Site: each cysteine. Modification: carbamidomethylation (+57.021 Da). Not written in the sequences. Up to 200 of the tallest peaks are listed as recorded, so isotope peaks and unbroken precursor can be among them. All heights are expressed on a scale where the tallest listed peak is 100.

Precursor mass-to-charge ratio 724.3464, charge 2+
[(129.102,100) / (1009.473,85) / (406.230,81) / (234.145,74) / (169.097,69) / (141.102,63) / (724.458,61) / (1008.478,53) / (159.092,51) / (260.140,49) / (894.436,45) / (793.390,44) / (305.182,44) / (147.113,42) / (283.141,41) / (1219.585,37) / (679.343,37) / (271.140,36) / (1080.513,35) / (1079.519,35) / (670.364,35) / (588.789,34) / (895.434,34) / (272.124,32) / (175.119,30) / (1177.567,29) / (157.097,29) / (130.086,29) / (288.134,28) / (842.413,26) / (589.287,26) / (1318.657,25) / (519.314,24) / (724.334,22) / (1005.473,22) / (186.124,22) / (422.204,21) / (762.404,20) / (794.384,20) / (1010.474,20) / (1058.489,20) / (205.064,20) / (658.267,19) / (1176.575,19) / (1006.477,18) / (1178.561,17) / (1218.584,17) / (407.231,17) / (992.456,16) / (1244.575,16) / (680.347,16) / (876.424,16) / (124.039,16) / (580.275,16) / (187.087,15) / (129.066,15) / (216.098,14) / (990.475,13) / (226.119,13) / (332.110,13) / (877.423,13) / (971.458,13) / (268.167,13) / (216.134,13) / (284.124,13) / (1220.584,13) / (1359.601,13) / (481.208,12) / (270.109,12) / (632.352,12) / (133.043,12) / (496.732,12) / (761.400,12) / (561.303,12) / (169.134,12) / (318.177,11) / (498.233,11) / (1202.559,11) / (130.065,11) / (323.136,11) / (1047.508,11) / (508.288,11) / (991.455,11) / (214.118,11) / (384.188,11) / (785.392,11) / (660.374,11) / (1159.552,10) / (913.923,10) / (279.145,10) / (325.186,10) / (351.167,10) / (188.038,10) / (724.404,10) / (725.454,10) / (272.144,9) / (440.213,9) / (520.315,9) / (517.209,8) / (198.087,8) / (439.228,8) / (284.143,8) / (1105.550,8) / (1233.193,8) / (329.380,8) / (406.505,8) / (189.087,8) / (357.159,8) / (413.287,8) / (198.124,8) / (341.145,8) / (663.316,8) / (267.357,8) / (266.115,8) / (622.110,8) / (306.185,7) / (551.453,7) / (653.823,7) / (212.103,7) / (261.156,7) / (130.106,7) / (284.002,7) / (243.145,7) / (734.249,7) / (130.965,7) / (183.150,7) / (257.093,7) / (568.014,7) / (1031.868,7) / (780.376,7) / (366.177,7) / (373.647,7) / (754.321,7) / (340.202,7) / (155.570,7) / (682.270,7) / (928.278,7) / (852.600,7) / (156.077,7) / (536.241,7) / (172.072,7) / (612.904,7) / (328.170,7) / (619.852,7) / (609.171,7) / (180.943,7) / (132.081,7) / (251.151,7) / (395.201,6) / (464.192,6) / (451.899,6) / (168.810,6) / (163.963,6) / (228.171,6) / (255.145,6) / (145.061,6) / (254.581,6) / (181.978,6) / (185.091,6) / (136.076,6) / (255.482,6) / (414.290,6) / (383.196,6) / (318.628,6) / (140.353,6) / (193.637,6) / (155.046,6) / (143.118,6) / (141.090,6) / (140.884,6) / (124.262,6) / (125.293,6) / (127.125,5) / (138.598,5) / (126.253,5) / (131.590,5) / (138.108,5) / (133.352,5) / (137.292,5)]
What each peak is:
ion	m/z
y1	147.11
y2	234.15
y3	305.18
y4	406.23
y5	519.31
y6	679.34
y7	793.39
y8	894.44
y9	1008.48
y10	1079.52
y11	1176.58
y11²⁺	588.79
b2	157.10
b3	272.12
b5	440.21
y1-NH3	130.09
y2-H2O	216.13
y8-H2O	876.42
y9-H2O	990.48
y9-NH3	991.46
y11-NH3	1159.55
y11-NH3²⁺	580.28
b4-H2O	351.17
b5-H2O	422.20
b6-H2O	536.24
a2	129.10
internal GN(+0.98)P	270.11
internal PAN	283.14
internal N(+0.98)PA	284.12
internal GN(+0.98)PA	341.15
internal PANT	384.19
internal PANTN	498.23
internal PANTNC	658.27
imm C(cam)	133.04
a2 isotope	130.11
internal PAN isotope	284.14
y3 isotope	306.19
y4 isotope	407.23
y5 isotope	520.32
y11²⁺ isotope	589.29
y6 isotope	680.35
y8-H2O isotope	877.42
y8 isotope	895.43
y10 isotope	1080.51
Suggested sequence: VGN(+0.98)PANTNCLTASK
How sure: high, 98%
Next best: none
Monoisotopic mass: 1446.6773 Da
Mass error: +0.7 ppm
Matched intensity: 39%
From protein: Malate dehydrogenase, cytoplasmic (MDH1, P40925)
Precursor neutral mass: 1446.678 Da
Order not shown by the fragments: V1-G2

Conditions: The sample derives from Homo sapiens. Sample details: clinical group: histologically normal; time: fetal; material: liver; extract: basic reversed-phase peptide fractionation; method: basic reversed-phase fractionation, LTQ Orbitrap Elite; fraction: 22. These are HCD spectra.